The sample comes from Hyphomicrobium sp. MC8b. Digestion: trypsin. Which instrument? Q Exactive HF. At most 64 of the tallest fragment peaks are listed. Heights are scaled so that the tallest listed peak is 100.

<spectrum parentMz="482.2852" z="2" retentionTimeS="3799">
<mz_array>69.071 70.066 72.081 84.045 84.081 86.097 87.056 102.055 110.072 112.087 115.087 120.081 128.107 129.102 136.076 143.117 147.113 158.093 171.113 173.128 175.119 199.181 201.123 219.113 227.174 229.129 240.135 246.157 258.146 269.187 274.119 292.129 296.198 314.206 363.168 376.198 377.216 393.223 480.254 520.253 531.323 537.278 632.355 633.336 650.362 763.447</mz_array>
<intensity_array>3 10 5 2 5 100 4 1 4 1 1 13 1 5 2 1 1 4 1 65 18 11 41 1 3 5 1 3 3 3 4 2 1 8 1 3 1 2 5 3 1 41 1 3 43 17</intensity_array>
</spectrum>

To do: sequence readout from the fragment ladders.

Precursor: m/z 482.2852; charge: 2+; neutral mass: 962.556 Da.

y ions read from the C-terminal end; the starting point is water plus a proton (19.018):
y1 175.119: +156.101 = R
y2 246.157: +71.038 = A
y3 393.223: +147.066 = F
y4 480.254: +87.031 = S
y5 537.278: +57.024 = G
y6 650.362: +113.084 = L/I
y7 763.447: +113.085 = L/I
MH+ - last y ion: 200.12 = a mass that would fit L/I + S, or T + V

From the N-terminus, the b series, with one proton (1.007) as its origin:
b2 201.123: +200.116 = a mass that would fit L/I + S, or T + V
b3 314.206: +113.083 = L/I

What the steps support is [200.116 Da]LLGSFAR; they leave the rest open. Read L as L or I.

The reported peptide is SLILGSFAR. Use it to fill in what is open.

200.116 Da is SL, whose residues add up to 200.116.
Total: 962.555 Da calculated, 962.556 Da from the precursor.

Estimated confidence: almost certain, 99%
Peak identities:
86.097: Imm-L/I
173.128: a2
650.362: y6
537.278: y5
201.123: b2
175.119: y1
763.447: y7
120.081: Imm-F
199.181: int LI-28
314.206: b3
229.129: y2-17
480.254: y4
158.093: y1-17
274.119: int GSF-18
520.253: y5-17
376.198: y3-17
246.157: y2
633.336: y6-17
227.174: int LI
258.146: int LGS
292.129: int GSF
393.223: y3
171.113: int LG
632.355: y6-18
240.135: int LGS-18
112.087: Imm-R-17
219.113: int FA
363.168: int GSFA
296.198: b3-18
143.117: int LG-28